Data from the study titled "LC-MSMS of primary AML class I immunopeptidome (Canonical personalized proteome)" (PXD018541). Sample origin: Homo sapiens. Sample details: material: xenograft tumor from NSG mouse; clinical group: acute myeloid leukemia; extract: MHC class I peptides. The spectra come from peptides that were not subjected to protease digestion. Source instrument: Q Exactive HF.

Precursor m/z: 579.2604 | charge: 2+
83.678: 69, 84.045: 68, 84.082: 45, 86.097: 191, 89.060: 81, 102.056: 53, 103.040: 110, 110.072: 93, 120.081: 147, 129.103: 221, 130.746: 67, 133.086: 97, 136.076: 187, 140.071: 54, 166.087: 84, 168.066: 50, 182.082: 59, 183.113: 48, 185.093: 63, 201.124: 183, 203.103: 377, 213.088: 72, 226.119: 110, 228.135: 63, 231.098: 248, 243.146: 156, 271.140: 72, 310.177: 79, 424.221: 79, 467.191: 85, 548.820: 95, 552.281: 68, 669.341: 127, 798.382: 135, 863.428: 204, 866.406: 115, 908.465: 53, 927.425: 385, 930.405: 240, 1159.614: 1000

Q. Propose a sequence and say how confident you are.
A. TEEETRVM(+15.99)F
How sure: confident, 99%

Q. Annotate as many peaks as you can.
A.
  84.05 Imm-E-H2O
  102.06 Imm-E
  120.08 Imm-F
  166.09 y1
  203.10 a2
  213.09 b2-H2O
  231.10 b2
  669.34 y5
  798.38 y6
  863.43 y7-CH4SO
  927.43 y7